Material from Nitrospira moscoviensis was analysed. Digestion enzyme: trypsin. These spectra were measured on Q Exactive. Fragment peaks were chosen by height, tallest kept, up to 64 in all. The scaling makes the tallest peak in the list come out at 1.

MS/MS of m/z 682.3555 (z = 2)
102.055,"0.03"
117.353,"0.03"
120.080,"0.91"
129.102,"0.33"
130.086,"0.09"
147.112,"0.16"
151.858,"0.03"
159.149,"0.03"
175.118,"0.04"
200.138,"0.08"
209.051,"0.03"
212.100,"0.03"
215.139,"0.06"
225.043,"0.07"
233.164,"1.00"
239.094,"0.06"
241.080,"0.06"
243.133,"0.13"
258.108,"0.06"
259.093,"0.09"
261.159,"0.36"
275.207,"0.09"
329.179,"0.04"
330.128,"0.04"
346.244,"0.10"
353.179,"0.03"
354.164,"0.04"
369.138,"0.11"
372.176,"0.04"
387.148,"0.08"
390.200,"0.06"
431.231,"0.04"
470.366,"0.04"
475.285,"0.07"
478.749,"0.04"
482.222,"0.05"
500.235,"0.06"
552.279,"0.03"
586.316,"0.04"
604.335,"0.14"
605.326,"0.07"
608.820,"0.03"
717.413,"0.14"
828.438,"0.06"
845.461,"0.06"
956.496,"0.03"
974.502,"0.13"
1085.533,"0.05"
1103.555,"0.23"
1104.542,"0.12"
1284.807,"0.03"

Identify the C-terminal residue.
K = lysine.

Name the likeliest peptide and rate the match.
FLEEQIEEAKK
Posterior probability: 99%

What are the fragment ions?
102.055: imm E | 120.080: imm F | 129.102: y1-18 | 130.086: y1-17 | 147.112: y1 | 200.138: int AK | 215.139: int LE-28 | 233.164: a2 | 241.080: int EE-18 | 243.133: int LE | 258.108: int EQ | 259.093: int EE | 261.159: b2 | 275.207: y2 | 329.179: int EAK | 330.128: int EEA | 346.244: y3 | 354.164: int LEE-18 | 369.138: int EEQ-18 | 372.176: int LEE | 387.148: int EEQ | 390.200: b3 | 475.285: y4 | 478.749: y8-18^2+ | 500.235: int LEEQ | 552.279: y9^2+ | 586.316: y5-18 | 604.335: y5 | 608.820: y10^2+ | 717.413: y6 | 828.438: y7-17 | 845.461: y7 | 956.496: y8-18 | 974.502: y8 | 1085.533: y9-18 | 1103.555: y9

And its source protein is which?
Isocitrate dehydrogenase [NADP] (idh, A0A0K2G8E9), residues 236 to 246.

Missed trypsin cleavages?
The sequence shows 1: after K10.